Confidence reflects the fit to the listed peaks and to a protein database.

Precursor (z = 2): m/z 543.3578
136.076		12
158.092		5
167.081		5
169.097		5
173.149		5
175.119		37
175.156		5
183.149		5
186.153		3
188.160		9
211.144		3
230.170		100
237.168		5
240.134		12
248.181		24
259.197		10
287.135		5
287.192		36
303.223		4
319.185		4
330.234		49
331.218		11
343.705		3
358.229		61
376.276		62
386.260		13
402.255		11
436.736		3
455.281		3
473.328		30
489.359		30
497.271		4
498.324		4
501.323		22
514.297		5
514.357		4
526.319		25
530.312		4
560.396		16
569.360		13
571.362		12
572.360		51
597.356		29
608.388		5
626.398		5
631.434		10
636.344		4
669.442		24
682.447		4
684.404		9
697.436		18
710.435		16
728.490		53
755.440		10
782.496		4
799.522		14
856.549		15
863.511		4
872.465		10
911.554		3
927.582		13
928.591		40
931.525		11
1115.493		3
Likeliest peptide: (+229.16)-GAPAAIK(+229.16), almost certain
Mods: a TMT 6/10/11-plex tag on the N-terminus and a TMT 6/10/11-plex tag on K7; Calculated monoisotopic mass: 1084.7010 Da; Cleavages seen: 6 of 6; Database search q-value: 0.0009; Neutral mass: 1084.701 Da; Peptide ends: one end was not made by the enzyme
Fragment ions:
internal AP: 169.097
intact tag: 230.170
internal APA: 240.134
a1: 259.197
b1: 287.192
a2: 330.234
b2: 358.229
y1: 376.276
b3: 455.281
y2: 489.359
a4: 498.324
b4: 526.319
y3: 560.396
a5: 569.360
b5: 597.356
y4: 631.434
a6: 682.447
b6: 710.435
y5: 728.490
y6-NH3: 782.496
y6: 799.522

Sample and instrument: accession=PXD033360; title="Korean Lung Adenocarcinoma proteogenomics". Species sampled: Homo sapiens. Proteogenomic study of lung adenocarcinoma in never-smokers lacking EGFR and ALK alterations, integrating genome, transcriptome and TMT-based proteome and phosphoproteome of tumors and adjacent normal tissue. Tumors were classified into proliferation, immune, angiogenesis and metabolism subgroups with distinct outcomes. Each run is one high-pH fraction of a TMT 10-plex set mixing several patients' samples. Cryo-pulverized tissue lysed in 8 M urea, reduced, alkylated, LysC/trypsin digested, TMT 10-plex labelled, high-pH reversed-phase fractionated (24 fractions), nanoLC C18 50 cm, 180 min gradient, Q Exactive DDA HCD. Sample conditions: material: lung tissue; clinical group: never-smoker lung adenocarcinoma without EGFR or ALK alteration; extract: tryptic peptides, high-pH reversed-phase fraction, global proteome; fraction: 8. The protease used was trypsin. The peptide ions were fragmented by HCD; the mass spectrometer was Q Exactive.